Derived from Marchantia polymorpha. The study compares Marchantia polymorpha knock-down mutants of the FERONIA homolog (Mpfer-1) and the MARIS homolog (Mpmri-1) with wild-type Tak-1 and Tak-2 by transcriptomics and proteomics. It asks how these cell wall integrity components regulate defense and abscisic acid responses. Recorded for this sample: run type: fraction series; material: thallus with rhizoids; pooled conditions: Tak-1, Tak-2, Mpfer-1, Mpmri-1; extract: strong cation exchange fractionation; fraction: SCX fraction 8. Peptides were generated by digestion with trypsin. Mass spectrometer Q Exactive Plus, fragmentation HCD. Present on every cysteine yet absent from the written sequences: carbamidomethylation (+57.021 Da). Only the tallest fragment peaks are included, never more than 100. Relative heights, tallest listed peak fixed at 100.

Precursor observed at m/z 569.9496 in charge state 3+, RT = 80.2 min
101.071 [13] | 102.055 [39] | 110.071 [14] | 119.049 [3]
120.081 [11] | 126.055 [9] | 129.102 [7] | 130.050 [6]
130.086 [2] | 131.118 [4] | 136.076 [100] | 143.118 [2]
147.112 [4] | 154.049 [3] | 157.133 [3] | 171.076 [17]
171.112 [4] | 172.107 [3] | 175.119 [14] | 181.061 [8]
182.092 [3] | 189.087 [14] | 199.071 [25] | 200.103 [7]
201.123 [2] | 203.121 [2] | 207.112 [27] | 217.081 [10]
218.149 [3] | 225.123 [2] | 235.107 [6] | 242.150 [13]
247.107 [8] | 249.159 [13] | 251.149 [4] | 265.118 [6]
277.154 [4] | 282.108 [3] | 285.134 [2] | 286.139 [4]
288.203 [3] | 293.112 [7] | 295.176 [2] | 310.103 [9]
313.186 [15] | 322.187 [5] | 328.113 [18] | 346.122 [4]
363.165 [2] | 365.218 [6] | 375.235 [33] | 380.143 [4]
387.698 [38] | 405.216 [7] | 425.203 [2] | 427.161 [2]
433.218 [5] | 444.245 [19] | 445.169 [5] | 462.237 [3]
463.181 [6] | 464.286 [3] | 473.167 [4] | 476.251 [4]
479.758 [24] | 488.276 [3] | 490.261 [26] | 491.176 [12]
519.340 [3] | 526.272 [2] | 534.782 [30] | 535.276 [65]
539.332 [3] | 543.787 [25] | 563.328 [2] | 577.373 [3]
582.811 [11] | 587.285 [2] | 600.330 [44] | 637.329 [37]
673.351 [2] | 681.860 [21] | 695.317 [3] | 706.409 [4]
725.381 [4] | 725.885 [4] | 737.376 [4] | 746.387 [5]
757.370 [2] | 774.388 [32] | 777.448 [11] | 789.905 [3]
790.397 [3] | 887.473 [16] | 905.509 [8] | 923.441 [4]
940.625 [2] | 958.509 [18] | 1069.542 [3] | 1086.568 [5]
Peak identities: 175.119 y1 +R, 288.203 y2 +I, 375.235 y3 +S, 490.261 y4 +N(+0.98), 637.329 y5 +F, 774.388 y6 +H, 387.698 y6^2, 887.473 y7 +L, 958.509 y8 +A, 479.758 y8^2, 1086.568 y9 +Q, 543.787 y9^2, 600.330 y10^2 +L, 681.860 y11^2 +Y, 746.387 y12^2 +E, 789.905 y13^2 +S, 217.081 b2 +ES, 346.122 b3 +E, 1069.542 y9-17, 534.782 y9-18^2, 535.276 y9-17^2, 673.351 y11-17^2, 737.376 y12-18^2, 199.071 b2-18, 328.113 b3-18, 491.176 b4-18, 102.055 a1, 189.087 a2, 172.107 internal QA-28, 200.103 internal QA, 201.123 internal SI, 242.150 internal LQ, 249.159 internal YL-28, 251.149 internal LH, 265.118 internal EY-28, 277.154 internal YL, 285.134 internal HF, 293.112 internal EY, 313.186 internal LQA, 322.187 internal ALH, 380.143 internal SEY, 476.251 internal YLQA, 101.071 immonium Q, 110.071 immonium H, 120.081 immonium F, 136.076 immonium Y
Top hit: ESEYLQALHFN(+0.98)SIR
Probability: 0.99
Error: +0.3 ppm
Matched intensity: 74%
Protein match: sulfate adenylyltransferase (AXG93_2767s1070, A0A176VUX1)
Location: 144-157
Order not fixed by the main ion series: none